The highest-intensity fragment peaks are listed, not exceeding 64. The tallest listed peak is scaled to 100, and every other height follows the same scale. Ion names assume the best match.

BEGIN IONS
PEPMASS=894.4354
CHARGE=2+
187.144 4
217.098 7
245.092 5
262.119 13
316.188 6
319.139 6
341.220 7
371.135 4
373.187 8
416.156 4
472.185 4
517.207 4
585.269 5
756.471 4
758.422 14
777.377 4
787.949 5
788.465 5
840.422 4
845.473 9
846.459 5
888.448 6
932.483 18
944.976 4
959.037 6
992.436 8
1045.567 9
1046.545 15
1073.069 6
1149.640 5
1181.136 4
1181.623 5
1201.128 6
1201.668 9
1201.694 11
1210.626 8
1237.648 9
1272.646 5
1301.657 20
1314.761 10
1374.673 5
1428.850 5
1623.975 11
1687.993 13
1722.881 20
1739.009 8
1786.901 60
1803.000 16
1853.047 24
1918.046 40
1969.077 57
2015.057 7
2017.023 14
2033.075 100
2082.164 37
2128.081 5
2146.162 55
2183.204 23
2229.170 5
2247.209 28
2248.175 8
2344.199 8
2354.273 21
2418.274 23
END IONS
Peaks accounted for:
y6-NH3	777.377
Possible identities:
#1 VLVSAM[Oxidation]TM[Oxidation]EEIFTER, possible
Measured neutral mass: 1786.856 Da

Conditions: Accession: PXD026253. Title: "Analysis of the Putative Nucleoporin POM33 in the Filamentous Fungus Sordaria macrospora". Sample origin: Sordaria macrospora. Recorded for this sample: material: mycelium; medium: biomalt maize medium (BMM), liquid; time: 3 days growth; extract: anti-TagRFP-T pulldown, in-gel tryptic digest. Proteins were cut into peptides with trypsin. Instrument of acquisition: Q Exactive HF. Charge deconvolution was applied to those fragments whose charge was readable.